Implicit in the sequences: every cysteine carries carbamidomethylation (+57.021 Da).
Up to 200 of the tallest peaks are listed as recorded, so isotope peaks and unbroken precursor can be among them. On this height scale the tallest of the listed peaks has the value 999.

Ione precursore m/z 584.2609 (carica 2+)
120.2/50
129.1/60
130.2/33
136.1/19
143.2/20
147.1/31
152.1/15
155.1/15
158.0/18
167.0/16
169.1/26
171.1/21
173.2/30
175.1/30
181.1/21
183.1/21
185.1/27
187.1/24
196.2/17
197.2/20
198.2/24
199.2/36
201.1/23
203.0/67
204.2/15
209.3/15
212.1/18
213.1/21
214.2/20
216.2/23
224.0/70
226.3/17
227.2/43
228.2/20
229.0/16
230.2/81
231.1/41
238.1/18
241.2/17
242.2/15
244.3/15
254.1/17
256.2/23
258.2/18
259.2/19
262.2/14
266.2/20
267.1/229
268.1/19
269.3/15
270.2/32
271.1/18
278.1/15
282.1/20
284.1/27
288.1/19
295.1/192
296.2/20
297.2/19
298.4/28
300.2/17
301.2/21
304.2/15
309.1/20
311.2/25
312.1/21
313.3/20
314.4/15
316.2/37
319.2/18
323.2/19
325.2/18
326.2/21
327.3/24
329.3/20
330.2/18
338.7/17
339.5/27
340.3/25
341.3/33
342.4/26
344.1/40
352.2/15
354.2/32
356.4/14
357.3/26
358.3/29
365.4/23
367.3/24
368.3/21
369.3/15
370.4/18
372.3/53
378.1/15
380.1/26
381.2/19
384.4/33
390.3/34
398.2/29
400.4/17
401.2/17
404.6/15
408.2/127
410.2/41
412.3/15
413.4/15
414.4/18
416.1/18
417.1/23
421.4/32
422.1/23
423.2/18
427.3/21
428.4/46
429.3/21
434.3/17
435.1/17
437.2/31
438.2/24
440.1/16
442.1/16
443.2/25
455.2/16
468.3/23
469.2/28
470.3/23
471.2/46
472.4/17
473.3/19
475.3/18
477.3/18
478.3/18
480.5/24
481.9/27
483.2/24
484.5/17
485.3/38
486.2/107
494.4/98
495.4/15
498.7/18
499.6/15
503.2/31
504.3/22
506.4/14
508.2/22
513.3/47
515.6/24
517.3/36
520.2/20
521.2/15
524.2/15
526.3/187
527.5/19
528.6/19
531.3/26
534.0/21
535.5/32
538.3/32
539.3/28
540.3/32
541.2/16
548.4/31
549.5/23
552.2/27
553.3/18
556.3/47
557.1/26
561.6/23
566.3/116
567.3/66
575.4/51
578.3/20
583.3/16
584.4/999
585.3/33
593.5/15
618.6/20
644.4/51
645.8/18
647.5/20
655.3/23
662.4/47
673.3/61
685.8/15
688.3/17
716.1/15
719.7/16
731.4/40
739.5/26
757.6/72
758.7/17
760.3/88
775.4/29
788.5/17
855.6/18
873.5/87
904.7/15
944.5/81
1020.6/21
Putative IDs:
- M[Oxidation]FLSFPTT[Phospho]K (confidence 0.90)
- M[Oxidation]FLSFPT[Phospho]TK (confidence 0.10)
The site of the modification is ambiguous.
Mods: oxidation on M1 and phosphorylation on T8
Elemental formula: C51H79N10O17PS
Error: -0.9 ppm
Matched intensity: 18%
Observed mass: 1166.507 Da
Peak labels, taking the likeliest candidate: 267.1: a2, 295.1: b2, 526.3: y4, 408.2: b3, 760.3: y6, 873.5: y7, 230.2: y2-H3PO4, 673.3: y5, 129.1: y1-H2O, 662.4: y6-H3PO4, 147.1: y1, 380.1: a3, 527.5: y4 M+1, 477.3: b4-H2O

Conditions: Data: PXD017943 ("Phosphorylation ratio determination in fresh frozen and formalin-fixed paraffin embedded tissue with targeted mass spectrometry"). Material from Homo sapiens was analysed. These spectra were measured on Orbitrap Fusion Lumos. Fragment masses are of low resolution, good to about 0.5 m/z.